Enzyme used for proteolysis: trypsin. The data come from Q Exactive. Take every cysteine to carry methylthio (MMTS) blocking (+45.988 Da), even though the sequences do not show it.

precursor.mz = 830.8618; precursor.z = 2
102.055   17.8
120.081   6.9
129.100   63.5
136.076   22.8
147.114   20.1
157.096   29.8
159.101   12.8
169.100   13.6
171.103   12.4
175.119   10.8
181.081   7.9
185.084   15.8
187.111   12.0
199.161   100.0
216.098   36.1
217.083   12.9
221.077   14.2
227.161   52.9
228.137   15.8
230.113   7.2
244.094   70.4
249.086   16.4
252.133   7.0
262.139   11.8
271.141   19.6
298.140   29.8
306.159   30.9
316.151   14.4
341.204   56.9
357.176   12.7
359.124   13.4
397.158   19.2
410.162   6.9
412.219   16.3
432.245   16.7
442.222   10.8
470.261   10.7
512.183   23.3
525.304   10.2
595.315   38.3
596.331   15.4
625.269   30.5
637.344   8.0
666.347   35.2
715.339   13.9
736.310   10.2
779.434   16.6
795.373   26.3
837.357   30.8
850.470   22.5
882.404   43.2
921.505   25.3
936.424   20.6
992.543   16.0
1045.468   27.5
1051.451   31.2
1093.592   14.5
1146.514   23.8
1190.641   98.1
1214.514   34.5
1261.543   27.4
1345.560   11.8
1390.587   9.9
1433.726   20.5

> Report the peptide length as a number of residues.
15 amino acid residues.

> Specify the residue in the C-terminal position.
Lysine, symbol K.

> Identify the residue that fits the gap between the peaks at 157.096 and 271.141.
It works out to 114.045, which fits asparagine (N) (residue mass 114.043).

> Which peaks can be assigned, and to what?
y1+ at 147.11, y3+ at 397.16, y4+ at 512.18, y5+ at 625.27, y7+ at 795.37, y8+ at 882.40, y9+ at 1045.47, y10+ at 1146.51, y11+ at 1261.54, y12+ at 1390.59, b2+ at 157.10, b3+ at 271.14, a2+ at 129.10, Imm-E at 102.06, Imm-Y at 136.08

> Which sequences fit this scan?
GVNEDTYSGILDCTK
Certainty: secure, 99%